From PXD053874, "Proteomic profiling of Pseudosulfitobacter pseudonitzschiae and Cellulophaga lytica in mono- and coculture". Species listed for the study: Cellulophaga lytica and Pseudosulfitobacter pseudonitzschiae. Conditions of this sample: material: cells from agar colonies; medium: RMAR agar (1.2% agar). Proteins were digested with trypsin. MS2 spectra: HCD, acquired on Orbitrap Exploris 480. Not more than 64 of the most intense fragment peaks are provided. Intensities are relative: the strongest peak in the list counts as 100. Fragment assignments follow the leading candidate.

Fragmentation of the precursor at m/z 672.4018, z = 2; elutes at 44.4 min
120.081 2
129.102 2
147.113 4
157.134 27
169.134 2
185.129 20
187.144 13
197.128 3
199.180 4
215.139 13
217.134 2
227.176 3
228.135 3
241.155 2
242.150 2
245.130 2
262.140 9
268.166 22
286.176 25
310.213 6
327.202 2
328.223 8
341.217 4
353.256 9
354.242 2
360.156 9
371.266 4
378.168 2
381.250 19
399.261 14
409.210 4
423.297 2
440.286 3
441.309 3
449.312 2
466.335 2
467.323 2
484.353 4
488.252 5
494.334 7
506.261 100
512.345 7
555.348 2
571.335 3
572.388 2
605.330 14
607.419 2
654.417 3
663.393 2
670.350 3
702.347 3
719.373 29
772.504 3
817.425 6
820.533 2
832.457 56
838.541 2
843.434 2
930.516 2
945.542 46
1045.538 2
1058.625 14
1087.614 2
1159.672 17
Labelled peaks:
147.113,y1+
262.140,y2+
409.210,y3+
506.261,y4+
605.330,y5+
719.373,y6+
832.457,y7+
945.542,y8+
1058.625,y9+
1159.672,y10+
185.129,b2+
286.176,b3+
399.261,b4+
512.345,b5+
838.541,b8+
129.102,y1-H2O+
488.252,y4-H2O+
702.347,y6-NH3+
571.335,y10-H2O++
268.166,b3-H2O+
381.250,b4-H2O+
494.334,b5-H2O+
607.419,b6-H2O+
820.533,b8-H2O+
157.134,a2+
371.266,a4+
484.353,a5+
663.393,p-H2O++
169.134,int(VP-CO)
187.144,int(LT-CO)
197.128,int(VP)
199.180,int(LL-CO)
215.139,int(LT)
217.134,int(PF-CO)
227.176,int(LL)
228.135,int(LN)
245.130,int(PF)
310.213,int(LTL-H2O)
327.202,int(LNV)
328.223,int(LTL)
341.217,int(LLN)
360.156,int(PFD)
440.286,int(LLNV)
441.309,int(LTLL)
120.081,Imm-F
Interpretation: ALTLLLNVPFDK (prob. 0.99)
Modified residues: none
Theoretical neutral mass: 1342.7860 Da
Error: +2.2 ppm
Bonds covered: 10 of 11
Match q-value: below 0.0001
Protein: Linalool 8-monooxygenase (Celly_2485, F0RI21)
Position in protein: 134-145
Neutral mass: 1342.789 Da
Probable second peptide in the scan: DRLDVAFIDAESIVLGKR/3 at m/z 673.04, with y5+ 572.388, b6+ 670.350, y7+ 772.504, b7+ 817.425, b9+ 1045.538, y10+ 1087.614